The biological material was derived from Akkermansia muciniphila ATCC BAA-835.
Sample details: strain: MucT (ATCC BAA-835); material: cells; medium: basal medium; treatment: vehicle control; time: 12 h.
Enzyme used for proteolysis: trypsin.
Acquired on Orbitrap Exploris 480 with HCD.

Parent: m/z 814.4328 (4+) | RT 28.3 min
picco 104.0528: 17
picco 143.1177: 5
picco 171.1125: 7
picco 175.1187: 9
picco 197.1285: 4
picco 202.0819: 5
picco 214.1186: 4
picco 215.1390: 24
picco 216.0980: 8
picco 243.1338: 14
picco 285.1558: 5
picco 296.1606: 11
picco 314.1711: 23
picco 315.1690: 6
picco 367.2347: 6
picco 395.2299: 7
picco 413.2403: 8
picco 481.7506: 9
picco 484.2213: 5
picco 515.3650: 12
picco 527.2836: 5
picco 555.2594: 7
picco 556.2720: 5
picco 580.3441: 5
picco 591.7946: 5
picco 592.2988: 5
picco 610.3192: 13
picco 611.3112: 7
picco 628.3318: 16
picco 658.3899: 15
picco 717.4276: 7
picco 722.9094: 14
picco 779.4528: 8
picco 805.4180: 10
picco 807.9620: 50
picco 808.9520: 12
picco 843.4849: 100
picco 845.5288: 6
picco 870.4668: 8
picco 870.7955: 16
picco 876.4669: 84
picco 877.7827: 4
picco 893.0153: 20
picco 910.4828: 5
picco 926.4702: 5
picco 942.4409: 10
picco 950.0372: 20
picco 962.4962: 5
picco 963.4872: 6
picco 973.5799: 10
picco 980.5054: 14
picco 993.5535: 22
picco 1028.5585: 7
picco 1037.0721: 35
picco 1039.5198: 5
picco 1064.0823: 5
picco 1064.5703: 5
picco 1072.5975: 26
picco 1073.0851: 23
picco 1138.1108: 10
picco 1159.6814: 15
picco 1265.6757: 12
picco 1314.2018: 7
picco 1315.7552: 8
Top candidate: EIAVNTPPSAMASSNVAGLEGVSVQKSDKIVR (near certain, 99%)
Theoretical neutral mass: 3253.6976 Da | Share of listed intensity explained: 84% | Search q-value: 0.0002 | Species: Akkermansia muciniphila | Precursor neutral mass: 3253.702 Da
Assigned peaks:
104.05,imm M
143.12,internal AV-CO
171.11,internal AV
175.12,y1
202.08,internal SN
214.12,internal VN
215.14,a2
216.10,internal NT
243.13,b2
285.16,internal AVN
296.16,b3-H2O
314.17,b3
315.17,internal VNT
395.23,b4-H2O
413.24,b4
484.22,internal PPSAM
515.37,y4
527.28,b5
555.26,internal PPSAMA
580.34,y10++
610.32,b6-H2O
611.31,b6-NH3
628.33,b6
658.39,y12++
717.43,y6
722.91,y13++
779.45,y14++
805.42,b8-NH3
807.96,y15++
843.48,y16++
845.53,y7
876.47,y26+++
893.02,y17++
950.04,y18++
962.50,b10-H2O
963.49,b10-NH3
973.58,y8
980.51,b10
993.55,y19++
1028.56,y20-NH3++
1037.07,y20++
1064.08,y21-NH3++
1072.60,y21++
1138.11,y22++
1159.68,y10
1265.68,y25++
1314.20,y26++